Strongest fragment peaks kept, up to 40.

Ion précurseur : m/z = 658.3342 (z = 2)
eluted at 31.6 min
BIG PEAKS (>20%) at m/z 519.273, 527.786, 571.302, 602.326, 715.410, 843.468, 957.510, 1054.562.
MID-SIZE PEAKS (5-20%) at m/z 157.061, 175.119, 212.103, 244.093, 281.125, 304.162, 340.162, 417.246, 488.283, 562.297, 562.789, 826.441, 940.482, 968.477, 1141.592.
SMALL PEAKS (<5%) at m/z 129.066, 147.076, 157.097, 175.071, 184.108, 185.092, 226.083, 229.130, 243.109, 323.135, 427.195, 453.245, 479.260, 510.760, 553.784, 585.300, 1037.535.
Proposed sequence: SSSPNQLNAIQ[Deamidated]R [99%]
Elemental formula: C53H90N18O21
Theoretical neutral mass: 1314.6528 Da
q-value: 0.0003
Assigned peaks: [(175.119, "y1"), (304.162, "y2"), (417.246, "y3"), (488.283, "y4"), (602.326, "y5"), (715.410, "y6"), (843.468, "y7"), (957.510, "y8"), (479.260, "y8++"), (1054.562, "y9"), (527.786, "y9++"), (1141.592, "y10"), (571.302, "y10++"), (175.071, "b2"), (585.300, "y5-NH3"), (826.441, "y7-NH3"), (940.482, "y8-NH3"), (1037.535, "y9-NH3"), (519.273, "y9-NH3++"), (562.297, "y10-H2O++"), (562.789, "y10-NH3++"), (157.061, "b2-H2O"), (244.093, "b3-H2O"), (147.076, "a2"), (157.097, "int SP-CO"), (184.108, "int PN-CO"), (185.092, "int SP"), (212.103, "int PN"), (243.109, "int NQ"), (340.162, "int PNQ"), (427.195, "int SPNQ"), (453.245, "int PNQL")]

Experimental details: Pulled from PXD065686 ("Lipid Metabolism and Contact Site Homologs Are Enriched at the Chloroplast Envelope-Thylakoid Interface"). Origin (species): Lathyrus oleraceus. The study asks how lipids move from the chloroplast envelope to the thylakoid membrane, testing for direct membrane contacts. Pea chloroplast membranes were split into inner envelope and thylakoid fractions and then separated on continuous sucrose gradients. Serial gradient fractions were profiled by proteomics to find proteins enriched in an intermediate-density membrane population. Conditions of this sample: material: chloroplast membrane fraction; extract: sucrose gradient membrane fraction, in-gel tryptic digest. Peptides were produced with trypsin as the protease. Analysis was carried out on Orbitrap Eclipse.